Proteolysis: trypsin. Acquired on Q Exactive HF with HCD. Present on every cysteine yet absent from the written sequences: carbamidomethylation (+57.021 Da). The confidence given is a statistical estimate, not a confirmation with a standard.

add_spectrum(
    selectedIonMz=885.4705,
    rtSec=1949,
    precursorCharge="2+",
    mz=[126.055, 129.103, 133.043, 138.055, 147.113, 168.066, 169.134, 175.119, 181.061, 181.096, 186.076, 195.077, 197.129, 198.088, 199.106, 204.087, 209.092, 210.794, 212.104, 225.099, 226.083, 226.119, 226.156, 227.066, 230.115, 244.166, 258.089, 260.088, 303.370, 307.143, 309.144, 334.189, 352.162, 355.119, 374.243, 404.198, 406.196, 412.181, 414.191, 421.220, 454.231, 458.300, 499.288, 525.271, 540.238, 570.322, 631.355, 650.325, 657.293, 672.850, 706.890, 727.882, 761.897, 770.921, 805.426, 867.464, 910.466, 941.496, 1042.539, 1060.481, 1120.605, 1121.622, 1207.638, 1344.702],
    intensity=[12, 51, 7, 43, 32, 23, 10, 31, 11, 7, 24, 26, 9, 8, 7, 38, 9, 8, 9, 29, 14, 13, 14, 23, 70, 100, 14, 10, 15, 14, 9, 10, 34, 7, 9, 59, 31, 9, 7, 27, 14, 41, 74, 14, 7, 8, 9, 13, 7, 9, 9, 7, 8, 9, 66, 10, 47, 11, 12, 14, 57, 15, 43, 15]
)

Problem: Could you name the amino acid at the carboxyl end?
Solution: K = lysine.

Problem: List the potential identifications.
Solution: TQPVHSPLPQGEPSAPK
Probability correct: 99%

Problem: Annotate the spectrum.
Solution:
y1-18: 129.103
y1: 147.113
b2-18: 212.104
y2-18: 226.156
b2: 230.115
y2: 244.166
int(PVH): 334.189
int(PQGE): 412.181
int(PVHS): 421.220
y5: 499.288
int(PVHSPL): 631.355
b6: 650.325
y13^2+: 672.850
y15^2+: 770.921
y9: 910.466
y11: 1120.605
y12: 1207.638
y13: 1344.702

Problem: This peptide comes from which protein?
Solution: Neural cell adhesion molecule 1 (NCAM1, A0ABI7ZLN6), residues 594 to 610.

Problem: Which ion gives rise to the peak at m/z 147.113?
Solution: The identity of the m/z 147.113 peak is y1: the last residue (K), charge 1+.

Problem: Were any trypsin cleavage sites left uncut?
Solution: None.